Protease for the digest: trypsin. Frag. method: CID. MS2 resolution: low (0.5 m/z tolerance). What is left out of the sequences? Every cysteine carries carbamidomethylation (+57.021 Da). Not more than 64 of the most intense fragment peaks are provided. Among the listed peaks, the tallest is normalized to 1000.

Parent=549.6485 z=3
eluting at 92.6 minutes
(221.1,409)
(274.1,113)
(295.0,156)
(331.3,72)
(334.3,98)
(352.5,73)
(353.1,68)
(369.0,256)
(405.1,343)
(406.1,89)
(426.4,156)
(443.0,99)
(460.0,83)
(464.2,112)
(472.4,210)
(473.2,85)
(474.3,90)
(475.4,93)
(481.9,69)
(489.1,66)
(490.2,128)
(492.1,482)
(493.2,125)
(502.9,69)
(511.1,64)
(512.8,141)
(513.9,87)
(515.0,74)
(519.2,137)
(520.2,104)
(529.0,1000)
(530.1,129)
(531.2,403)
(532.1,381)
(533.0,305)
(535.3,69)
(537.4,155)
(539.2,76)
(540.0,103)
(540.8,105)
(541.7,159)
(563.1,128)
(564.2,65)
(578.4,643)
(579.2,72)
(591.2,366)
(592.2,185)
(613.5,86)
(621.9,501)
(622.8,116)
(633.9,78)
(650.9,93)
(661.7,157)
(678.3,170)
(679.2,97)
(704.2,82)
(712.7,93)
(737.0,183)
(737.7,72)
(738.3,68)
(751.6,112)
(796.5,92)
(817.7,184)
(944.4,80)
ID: LQQILAEFLVSMVR, 0.90
Mods: none
Share of listed intensity explained: 44%
Backbone bonds with an ion: 7 of 13
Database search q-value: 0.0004
Observed mass: 1645.924 Da
Order not shown by the fragments: L1-E7
Fragment matches:
  274.1 y2
  405.1 y3
  406.1 y3 isotope
  426.4 y7(2+)
  472.4 b8(2+)
  492.1 y4
  493.2 y4 isotope
  529.0 b9(2+)
  578.4 b10(2+)
  591.2 y5
  592.2 y5 isotope
  621.9 b11(2+)
  678.3 b12-H2O(2+)
  704.2 y6
  737.0 b13(2+)
  796.5 b7